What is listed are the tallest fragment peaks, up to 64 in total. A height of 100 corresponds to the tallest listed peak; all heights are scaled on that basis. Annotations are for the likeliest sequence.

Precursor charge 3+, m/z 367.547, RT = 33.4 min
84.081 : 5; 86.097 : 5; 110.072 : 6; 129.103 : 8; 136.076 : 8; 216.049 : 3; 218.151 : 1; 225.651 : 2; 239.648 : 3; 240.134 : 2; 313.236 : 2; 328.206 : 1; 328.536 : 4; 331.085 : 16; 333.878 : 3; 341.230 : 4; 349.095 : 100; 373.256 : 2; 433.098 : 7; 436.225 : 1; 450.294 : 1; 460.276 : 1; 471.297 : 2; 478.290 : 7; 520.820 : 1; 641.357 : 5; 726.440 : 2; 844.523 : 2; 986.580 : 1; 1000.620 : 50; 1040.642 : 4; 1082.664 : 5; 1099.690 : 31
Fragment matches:
218.151	y2 +KA
460.276	y4 +LE
341.230	b3 +RLA
478.290	b4 +H
239.648	b4^2+
641.357	b5 +Y
313.236	a3
450.294	a4
84.081	immonium K-NH3
86.097	immonium L/I
110.072	immonium H
136.076	immonium Y
Possible sequences:
1. RLAHYLEKA	good
Elemental formula: C50H81N15O13
Calculated monoisotopic mass: 1099.6138 Da
Share of listed intensity explained: 16%
Bond coverage: 4 of 8
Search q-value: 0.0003
Neutral mass: 1099.619 Da

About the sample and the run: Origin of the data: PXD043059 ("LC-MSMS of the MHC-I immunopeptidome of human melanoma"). organism=Homo sapiens. No enzymatic digestion preceded the measurement of these peptides. Spectra were acquired on orbitrap.